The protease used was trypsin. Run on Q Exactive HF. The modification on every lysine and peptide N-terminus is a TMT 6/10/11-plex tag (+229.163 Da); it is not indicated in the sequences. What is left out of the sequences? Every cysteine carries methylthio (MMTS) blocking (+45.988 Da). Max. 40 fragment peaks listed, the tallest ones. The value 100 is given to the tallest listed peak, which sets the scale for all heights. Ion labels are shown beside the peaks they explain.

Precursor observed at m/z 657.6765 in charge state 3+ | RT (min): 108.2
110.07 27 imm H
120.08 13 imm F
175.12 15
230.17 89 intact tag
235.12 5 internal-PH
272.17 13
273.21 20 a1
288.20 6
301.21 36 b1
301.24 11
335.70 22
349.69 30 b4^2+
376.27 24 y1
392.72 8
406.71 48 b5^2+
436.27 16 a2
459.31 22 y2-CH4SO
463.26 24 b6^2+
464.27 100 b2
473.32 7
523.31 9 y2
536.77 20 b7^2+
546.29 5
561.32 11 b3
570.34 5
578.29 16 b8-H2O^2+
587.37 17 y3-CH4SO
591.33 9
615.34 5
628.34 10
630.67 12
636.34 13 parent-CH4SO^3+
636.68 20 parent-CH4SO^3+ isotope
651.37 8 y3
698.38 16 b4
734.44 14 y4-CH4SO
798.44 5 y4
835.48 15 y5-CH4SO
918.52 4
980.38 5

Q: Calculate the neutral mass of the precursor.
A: (m/z − 1.00728) × 3 = 1970.008 Da.

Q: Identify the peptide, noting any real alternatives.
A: AYPHNLM(+15.99)TFQM(+15.99)K [0.99]